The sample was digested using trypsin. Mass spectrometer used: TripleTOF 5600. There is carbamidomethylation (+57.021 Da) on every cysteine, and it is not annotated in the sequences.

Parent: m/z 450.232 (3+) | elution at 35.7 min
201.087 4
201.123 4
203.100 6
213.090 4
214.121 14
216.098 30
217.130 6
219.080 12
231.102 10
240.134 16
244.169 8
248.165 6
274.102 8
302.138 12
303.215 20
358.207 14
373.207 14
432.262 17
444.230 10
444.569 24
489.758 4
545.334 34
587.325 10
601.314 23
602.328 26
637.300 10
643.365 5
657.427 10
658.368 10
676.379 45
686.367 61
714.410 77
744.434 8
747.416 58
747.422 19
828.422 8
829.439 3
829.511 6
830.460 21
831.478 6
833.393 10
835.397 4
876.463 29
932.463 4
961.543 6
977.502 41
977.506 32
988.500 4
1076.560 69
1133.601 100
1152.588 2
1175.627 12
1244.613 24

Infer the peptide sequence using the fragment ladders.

The precursor has m/z 450.232 and charge 3+, which gives a neutral mass of 1347.674 Da.

In the y series, reading runs from the C-terminus and begins at water plus a proton (19.018):
y2 303.215: +284.197 = a gap that fits K + R (order open)
y3 432.262: +129.047 = E
y4 545.334: +113.072 = L/I
y5 676.379: +131.045 = M
y6 747.416: +71.037 = A
y7 876.463: +129.047 = E
y8 977.506: +101.043 = T
y9 1076.560: +99.054 = V
y10 1133.601: +57.041 = G
The whole peptide (MH+) lies 215.08 above the last y ion, matching a gap that fits N + T, or Q + S (order open)

Result: (215.08 Da)GVTEAMLE(284.197 Da), incomplete where a mass is shown. I and L are not distinguished.

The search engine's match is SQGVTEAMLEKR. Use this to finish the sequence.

The gap of 215.08 is SQ, calculated 215.091.
The gap of 284.197 is KR, calculated 284.196.
The peptide's calculated mass is 1347.682 Da.

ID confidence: 99%
Fragment ions: 201.09 -> internal EA, 201.12 -> internal VT, 216.10 -> b2, 303.22 -> y2, 432.26 -> y3, 444.23 -> parent-H2O³⁺, 545.33 -> y4, 658.37 -> y5-H2O, 676.38 -> y5, 747.42 -> y6, 876.46 -> y7, 977.51 -> y8, 1076.56 -> y9, 1133.60 -> y10, 1244.61 -> y11-NH3